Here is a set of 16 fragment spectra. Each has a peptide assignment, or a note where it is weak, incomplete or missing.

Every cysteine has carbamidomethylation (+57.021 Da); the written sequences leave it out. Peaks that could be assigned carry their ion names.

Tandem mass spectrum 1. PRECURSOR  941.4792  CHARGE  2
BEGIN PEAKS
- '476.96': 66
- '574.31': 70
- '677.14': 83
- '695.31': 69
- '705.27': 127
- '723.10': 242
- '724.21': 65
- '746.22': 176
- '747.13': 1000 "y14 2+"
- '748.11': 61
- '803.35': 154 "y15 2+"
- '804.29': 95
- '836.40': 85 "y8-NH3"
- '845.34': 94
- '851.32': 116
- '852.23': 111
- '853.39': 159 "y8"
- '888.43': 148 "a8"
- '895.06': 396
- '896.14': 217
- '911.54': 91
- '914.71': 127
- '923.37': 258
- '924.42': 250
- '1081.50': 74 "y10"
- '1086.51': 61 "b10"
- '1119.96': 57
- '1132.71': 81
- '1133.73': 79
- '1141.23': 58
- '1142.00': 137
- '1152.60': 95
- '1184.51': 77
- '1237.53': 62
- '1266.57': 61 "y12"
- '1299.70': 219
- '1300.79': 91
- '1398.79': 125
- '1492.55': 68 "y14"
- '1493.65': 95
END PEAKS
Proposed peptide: EFLPEGQDIGAFVAEQK[Label:2H(4)]
Est. probability: 85%
Next best: none found
Mods: a SILAC label on K17
Molecular formula: C85H124[2H]4N20O28
Monoisotopic mass: 1880.9458 Da
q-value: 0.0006
Order taken from the database: E1-F2, P4-E5, G6-Q7, D8-I9, A11-K17

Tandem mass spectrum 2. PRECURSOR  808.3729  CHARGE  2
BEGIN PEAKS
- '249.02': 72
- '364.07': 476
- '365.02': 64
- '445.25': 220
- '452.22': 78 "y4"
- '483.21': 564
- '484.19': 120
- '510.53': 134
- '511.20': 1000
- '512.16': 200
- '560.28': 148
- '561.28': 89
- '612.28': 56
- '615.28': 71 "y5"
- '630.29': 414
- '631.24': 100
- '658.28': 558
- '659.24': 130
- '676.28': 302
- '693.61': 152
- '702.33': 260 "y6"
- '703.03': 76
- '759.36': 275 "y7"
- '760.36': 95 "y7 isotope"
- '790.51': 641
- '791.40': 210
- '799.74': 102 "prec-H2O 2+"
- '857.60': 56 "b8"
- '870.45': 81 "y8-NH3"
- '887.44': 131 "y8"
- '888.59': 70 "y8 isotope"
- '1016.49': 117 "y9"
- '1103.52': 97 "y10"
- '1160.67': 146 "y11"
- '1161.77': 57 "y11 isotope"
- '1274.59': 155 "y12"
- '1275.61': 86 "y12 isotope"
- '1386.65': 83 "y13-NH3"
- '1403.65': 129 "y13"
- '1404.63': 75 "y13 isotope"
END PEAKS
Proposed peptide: IVENGSEQGSYDADK[Label:2H(4)]
Est. probability: 99%
Next best: none found
Mods: a SILAC label on K15
Molecular formula: C66H98[2H]4N18O29
Monoisotopic mass: 1614.7311 Da
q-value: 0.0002
Order taken from the database: I1-V2, D12-K15

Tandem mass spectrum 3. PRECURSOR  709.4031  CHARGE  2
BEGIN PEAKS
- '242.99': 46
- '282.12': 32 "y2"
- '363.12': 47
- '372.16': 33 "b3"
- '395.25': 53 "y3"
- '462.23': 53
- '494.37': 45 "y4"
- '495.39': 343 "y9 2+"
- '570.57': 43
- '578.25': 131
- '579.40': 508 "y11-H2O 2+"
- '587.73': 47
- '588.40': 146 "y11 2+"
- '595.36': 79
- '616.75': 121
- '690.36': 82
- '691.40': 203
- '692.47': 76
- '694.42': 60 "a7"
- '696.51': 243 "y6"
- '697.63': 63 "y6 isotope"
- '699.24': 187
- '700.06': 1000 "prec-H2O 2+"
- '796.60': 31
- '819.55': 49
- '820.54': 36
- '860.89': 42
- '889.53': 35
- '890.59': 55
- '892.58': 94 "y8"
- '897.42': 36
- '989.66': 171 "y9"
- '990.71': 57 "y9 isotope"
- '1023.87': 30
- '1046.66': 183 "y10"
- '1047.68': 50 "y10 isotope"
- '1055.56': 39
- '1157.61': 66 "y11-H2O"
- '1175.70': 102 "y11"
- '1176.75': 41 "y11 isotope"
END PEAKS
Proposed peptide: LEEGPPVTTVLTR[Label:13C(6)]
Est. probability: 99%
Next best: none found
Mods: a heavy SILAC label on R13
Molecular formula: C56[13C]6H106N16O21
Monoisotopic mass: 1416.7920 Da
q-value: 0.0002
Order taken from the database: L1-E2, P6-V7, T12-R13

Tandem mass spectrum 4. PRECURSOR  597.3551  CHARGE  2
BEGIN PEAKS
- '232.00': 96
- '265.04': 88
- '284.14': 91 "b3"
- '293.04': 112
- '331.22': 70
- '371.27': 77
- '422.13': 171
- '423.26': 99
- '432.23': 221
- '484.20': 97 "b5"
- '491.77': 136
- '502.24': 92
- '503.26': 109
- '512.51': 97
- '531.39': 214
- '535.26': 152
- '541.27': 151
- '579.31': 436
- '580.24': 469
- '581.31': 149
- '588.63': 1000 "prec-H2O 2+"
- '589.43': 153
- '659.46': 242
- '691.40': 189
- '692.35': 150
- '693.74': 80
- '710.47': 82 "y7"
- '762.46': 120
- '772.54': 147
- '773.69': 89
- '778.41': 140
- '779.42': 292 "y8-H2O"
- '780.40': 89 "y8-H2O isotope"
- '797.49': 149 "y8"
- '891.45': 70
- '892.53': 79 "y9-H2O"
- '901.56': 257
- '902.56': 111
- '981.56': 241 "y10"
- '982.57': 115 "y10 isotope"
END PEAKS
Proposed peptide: IVALSSSLSNAK[Label:2H(4)]
Est. probability: 99%
Next best: none found
Mods: a SILAC label on K12
Molecular formula: C51H88[2H]4N14O18
Monoisotopic mass: 1192.6965 Da
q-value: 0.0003
Order taken from the database: I1-V2, S6-K12

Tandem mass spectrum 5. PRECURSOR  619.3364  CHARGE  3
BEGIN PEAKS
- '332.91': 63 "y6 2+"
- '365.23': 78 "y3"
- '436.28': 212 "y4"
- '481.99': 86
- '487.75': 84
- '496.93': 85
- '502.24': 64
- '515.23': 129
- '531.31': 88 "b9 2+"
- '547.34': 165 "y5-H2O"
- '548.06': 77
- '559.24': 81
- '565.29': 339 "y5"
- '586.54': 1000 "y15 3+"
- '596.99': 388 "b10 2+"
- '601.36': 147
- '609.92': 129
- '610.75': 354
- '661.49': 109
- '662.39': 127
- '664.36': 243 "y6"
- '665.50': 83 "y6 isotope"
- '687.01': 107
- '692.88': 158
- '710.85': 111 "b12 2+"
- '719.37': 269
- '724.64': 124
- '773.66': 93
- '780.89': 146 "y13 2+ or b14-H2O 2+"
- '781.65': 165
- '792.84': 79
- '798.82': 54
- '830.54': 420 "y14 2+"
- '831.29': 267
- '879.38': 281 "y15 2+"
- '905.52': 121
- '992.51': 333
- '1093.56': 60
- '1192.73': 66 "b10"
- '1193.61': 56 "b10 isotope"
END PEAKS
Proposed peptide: VPVFR[Label:13C(6)]PMDLMVEASPR[Label:13C(6)]
Est. probability: 99%
Next best: none found
Mods: a heavy SILAC label on R5 and a heavy SILAC label on R16
Molecular formula: C70[13C]12H134N22O22S2
Monoisotopic mass: 1854.9887 Da
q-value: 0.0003
Order taken from the database: V3-L9, S14-R16

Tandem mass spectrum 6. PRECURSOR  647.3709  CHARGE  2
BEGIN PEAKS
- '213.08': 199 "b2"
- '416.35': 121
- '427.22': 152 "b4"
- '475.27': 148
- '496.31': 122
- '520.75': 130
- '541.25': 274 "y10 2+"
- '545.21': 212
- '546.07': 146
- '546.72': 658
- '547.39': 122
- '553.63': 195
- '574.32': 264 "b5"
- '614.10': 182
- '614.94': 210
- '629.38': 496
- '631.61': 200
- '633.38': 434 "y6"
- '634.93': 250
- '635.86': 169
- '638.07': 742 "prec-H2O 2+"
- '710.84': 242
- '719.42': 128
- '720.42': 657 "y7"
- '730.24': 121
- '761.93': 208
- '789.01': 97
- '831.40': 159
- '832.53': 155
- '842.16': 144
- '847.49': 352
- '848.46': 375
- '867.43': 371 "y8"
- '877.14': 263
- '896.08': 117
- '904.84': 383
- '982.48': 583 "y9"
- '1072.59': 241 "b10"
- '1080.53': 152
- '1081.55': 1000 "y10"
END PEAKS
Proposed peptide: VIVDFSSPNIAK[Label:2H(4)]
Est. probability: 99%
Next best: none found
Mods: a SILAC label on K12
Molecular formula: C59H92[2H]4N14O18
Monoisotopic mass: 1292.7278 Da
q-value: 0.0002
Order taken from the database: V1-I2, S7-I10, A11-K12

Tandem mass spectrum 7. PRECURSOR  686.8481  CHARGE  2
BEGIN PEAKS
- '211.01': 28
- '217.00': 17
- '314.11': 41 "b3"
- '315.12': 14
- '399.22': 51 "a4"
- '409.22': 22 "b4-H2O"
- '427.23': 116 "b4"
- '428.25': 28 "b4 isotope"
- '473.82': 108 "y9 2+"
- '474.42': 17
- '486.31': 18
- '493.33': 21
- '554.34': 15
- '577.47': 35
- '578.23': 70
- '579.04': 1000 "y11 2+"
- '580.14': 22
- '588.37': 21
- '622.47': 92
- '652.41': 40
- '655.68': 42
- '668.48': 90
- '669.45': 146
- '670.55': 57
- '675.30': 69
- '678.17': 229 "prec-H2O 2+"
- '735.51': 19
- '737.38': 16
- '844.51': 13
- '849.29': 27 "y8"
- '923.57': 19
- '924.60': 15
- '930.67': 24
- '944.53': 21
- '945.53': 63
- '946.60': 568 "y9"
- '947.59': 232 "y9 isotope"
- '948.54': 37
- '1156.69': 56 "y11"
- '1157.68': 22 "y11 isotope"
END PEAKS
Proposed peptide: SEPIPESNDGPVK[Label:2H(4)]
Est. probability: 70%
Next best: none found

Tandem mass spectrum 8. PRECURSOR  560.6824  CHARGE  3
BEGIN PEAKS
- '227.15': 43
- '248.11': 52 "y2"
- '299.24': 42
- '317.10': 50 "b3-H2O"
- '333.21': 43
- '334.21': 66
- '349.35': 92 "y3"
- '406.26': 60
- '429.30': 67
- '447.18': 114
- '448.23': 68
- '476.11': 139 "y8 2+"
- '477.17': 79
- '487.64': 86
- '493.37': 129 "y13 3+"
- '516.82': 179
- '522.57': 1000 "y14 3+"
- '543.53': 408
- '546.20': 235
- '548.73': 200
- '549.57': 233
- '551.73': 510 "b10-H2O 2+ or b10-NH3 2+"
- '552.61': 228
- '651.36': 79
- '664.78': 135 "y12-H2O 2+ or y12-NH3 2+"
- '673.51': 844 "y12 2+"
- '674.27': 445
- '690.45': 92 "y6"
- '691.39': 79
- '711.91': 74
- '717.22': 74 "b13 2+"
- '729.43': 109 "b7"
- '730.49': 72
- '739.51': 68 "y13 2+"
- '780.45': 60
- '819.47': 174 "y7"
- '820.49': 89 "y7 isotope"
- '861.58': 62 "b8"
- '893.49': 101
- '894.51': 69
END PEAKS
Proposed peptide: DSK[Label:2H(4)]PIALK[Label:2H(4)]EEIVTPK[Label:2H(4)]
Est. probability: 99%
Next best: none found
Mods: a SILAC label on K3, a SILAC label on K8 and a SILAC label on K15
Molecular formula: C75H118[2H]12N18O24
Monoisotopic mass: 1679.0259 Da
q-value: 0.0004
Order taken from the database: P4-L7, E10-V12, P14-K15

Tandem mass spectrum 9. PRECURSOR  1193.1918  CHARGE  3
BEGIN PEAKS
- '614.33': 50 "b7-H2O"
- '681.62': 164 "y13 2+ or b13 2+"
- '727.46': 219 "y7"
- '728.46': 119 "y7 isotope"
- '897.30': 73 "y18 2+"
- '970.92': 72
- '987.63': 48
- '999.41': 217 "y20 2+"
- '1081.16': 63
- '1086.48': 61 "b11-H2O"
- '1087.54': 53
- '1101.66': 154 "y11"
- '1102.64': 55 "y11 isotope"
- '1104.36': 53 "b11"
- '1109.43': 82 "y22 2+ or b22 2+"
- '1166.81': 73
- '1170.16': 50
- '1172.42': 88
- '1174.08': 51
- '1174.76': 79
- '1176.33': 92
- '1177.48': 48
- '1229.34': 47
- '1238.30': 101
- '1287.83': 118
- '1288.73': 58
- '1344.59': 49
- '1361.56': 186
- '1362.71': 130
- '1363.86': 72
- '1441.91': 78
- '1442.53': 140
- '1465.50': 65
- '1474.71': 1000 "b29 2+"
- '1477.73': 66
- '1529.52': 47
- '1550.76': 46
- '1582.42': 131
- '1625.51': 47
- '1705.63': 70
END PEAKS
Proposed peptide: QGSGSSQPM[Oxidation]EVQEGYGFGSGDDPYSSAEPHVSGVK[Label:2H(4)]
Est. probability: 60%
Next best: none found

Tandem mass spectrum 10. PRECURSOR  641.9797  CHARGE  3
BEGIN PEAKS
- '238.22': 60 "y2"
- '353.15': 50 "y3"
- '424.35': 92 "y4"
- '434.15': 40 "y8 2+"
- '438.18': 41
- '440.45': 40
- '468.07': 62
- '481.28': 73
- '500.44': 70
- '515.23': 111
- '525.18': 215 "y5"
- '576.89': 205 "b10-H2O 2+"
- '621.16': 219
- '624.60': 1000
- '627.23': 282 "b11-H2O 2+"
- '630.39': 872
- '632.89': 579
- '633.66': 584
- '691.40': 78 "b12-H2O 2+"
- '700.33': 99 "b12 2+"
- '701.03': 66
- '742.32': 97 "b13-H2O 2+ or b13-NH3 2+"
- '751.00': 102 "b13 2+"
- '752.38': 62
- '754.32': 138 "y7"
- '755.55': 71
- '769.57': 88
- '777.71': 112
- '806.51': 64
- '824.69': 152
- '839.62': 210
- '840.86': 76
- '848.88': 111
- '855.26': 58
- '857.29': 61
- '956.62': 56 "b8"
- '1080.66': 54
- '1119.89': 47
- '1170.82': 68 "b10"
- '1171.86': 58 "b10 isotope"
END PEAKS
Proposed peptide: ATQQQHDFTLTQTADGR[Label:13C(6)]
Est. probability: 80%
Next best: none found

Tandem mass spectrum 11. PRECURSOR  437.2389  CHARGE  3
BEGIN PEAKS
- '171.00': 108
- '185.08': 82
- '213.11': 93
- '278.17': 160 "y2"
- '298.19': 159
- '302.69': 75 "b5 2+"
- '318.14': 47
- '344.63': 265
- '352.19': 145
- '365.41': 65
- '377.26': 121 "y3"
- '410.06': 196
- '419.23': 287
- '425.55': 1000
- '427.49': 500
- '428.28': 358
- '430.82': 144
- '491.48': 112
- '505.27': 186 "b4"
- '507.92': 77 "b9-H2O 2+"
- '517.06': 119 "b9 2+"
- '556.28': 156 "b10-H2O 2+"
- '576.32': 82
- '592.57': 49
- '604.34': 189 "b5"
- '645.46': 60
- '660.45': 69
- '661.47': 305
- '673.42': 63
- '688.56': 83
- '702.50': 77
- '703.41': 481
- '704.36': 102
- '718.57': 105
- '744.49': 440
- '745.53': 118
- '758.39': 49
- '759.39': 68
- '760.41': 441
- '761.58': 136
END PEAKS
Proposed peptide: PM[Oxidation]FIVNTNVPR[Label:13C(6)]
Est. probability: 90%
Next best: none found
Mods: oxidation on M2 and a heavy SILAC label on R11
Molecular formula: C52[13C]6H94N16O16S
Monoisotopic mass: 1308.6956 Da
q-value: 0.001
Order taken from the database: P1-I4, N6-N8, P10-R11

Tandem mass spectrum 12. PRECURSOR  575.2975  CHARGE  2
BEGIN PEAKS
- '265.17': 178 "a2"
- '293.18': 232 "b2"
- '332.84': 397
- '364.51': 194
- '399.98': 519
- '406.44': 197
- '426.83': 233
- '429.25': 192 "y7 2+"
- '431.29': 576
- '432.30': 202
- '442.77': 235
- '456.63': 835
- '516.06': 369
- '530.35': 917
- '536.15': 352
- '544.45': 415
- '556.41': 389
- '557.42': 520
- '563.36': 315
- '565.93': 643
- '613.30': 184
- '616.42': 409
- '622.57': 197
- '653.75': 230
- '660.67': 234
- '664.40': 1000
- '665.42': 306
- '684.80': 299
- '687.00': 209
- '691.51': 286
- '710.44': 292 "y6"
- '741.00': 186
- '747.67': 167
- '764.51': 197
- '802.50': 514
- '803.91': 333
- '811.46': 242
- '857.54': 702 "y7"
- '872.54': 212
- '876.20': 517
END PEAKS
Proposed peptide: YEFGIFNQK[Label:2H(4)]
Est. probability: 40%
Next best: none found

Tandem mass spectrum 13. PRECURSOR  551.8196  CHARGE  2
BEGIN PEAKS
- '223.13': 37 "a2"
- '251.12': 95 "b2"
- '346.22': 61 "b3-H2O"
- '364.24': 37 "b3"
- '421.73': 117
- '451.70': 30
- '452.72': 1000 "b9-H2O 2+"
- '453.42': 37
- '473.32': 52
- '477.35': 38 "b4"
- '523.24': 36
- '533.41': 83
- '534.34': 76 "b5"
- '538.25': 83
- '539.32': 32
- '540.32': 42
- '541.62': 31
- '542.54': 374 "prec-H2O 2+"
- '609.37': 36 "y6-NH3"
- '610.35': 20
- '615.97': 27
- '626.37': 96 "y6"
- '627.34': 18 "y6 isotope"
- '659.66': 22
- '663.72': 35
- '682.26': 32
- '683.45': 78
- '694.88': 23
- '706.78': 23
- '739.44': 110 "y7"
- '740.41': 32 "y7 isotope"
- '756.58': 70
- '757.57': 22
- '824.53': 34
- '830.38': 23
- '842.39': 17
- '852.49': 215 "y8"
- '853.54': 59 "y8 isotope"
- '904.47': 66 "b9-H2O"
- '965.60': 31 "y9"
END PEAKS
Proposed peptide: HLLIGVSSDR[Label:13C(6)]
Est. probability: 99%
Next best: none found
Mods: a heavy SILAC label on R10
Molecular formula: C41[13C]6H81N15O15
Monoisotopic mass: 1101.6238 Da
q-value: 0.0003
Order taken from the database: V6-R10

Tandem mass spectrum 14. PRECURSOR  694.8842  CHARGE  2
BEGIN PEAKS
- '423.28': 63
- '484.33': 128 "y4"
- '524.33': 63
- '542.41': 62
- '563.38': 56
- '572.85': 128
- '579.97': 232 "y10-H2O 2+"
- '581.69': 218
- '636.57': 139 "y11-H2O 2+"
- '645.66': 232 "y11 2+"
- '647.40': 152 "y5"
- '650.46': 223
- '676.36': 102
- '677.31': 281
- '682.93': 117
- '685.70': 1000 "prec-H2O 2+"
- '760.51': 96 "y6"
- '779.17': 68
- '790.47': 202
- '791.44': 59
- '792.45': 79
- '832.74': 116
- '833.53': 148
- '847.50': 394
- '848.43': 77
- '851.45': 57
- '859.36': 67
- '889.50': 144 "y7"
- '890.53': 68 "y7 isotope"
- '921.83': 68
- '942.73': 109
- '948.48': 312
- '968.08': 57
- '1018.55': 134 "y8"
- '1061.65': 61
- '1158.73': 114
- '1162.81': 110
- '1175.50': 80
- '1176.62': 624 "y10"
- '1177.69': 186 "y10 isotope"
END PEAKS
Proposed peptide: VLGTEELYGYLK[Label:2H(4)]
Est. probability: 99%
Next best: none found
Mods: a SILAC label on K12
Molecular formula: C65H97[2H]4N13O20
Monoisotopic mass: 1387.7537 Da
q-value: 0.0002
Order taken from the database: G3-T4, G9-K12

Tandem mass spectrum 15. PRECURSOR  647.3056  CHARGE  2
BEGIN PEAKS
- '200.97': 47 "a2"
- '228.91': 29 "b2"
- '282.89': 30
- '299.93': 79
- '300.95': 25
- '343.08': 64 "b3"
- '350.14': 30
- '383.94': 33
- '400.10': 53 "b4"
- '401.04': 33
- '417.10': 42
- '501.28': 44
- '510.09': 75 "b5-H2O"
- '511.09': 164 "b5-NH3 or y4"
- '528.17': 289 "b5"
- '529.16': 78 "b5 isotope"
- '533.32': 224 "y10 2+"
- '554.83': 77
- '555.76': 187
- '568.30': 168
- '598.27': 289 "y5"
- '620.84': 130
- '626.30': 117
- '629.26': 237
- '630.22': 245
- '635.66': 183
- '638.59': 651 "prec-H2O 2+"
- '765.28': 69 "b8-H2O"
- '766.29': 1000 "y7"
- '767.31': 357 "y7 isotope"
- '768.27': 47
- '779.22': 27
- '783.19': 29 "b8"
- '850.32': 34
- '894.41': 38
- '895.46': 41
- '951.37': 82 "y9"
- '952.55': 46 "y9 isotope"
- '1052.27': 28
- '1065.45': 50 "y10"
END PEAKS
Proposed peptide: DINGQPASECAK[Label:2H(4)]
Est. probability: 99%
Next best: none found
Mods: a SILAC label on K12
Molecular formula: C51H80[2H]4N16O21S
Monoisotopic mass: 1292.5969 Da
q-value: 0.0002
Order taken from the database: D1-I2, P6-A7, E9-K12

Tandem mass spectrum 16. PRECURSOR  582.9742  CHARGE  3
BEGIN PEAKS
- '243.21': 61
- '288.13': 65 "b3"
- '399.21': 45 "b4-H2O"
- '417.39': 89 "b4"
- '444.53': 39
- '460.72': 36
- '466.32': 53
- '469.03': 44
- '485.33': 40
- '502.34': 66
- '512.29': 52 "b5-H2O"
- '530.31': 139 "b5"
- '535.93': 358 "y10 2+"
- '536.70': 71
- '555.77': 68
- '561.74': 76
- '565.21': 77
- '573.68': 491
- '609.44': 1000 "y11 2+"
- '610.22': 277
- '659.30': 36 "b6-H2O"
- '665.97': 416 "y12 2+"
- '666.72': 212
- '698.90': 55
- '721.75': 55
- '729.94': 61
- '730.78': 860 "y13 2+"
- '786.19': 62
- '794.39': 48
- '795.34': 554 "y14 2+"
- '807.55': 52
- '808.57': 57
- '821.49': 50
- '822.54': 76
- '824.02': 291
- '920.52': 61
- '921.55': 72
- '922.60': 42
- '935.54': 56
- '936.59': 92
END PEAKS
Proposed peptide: TGEEIFGTIGM[Oxidation]R[Label:13C(6)]PNAK[Label:2H(4)]
Est. probability: 90%
Next best: none found
Mods: oxidation on M11, a heavy SILAC label on R12 and a SILAC label on K16
Molecular formula: C68[13C]6H117[2H]4N21O25S
Monoisotopic mass: 1745.9016 Da
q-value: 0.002
Order taken from the database: T1-G2, G7-K16

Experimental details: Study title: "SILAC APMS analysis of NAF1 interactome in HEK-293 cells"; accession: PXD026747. Derived from Homo sapiens. SILAC (light/medium/heavy) GFP-Trap IP, SDS-PAGE, ten gel slices, in-gel trypsin digestion, nanoLC on LTQ Orbitrap Elite, CID in ion trap. Cleaved with trypsin. The data come from LTQ Orbitrap Elite. Fragment m/z values are accurate only to about 0.5.